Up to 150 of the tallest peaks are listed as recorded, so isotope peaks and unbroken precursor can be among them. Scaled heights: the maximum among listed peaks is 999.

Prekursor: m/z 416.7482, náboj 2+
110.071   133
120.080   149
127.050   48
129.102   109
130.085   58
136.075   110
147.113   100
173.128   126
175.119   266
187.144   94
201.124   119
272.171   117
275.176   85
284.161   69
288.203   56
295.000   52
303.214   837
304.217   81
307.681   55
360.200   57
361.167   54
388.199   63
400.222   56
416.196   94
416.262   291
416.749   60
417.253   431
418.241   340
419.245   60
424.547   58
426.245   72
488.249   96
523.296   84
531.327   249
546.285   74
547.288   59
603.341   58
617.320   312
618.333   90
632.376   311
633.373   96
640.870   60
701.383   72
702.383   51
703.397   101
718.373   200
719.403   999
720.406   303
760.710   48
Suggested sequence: LSTDLKR
Confidence: 0.90
Alternative assignments: none
Calculated monoisotopic mass: 831.4814 Da
Precursor mass error: +0.5 ppm
Share of listed intensity explained: 47%
Backbone bonds with an ion: 5 of 6
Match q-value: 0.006
Fragment annotation:
ion	m/z
a2	173.128
y1	175.119
b2	201.124
b3-H2O	284.161
y2	303.214
y2 isotope	304.217
y5-H2O++	307.681
y6++	360.200
p++	416.749
y4	531.327
y5	632.376
y6	719.403
y6 isotope	720.406

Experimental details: The specimen is from Rattus norvegicus. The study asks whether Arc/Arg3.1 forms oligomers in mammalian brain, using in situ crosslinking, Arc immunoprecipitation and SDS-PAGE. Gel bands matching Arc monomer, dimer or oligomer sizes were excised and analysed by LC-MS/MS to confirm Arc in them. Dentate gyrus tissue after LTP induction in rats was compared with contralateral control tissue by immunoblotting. Protease for the digest: trypsin. Tandem mass spectra were obtained on Orbitrap Exploris 480 by means of HCD fragmentation.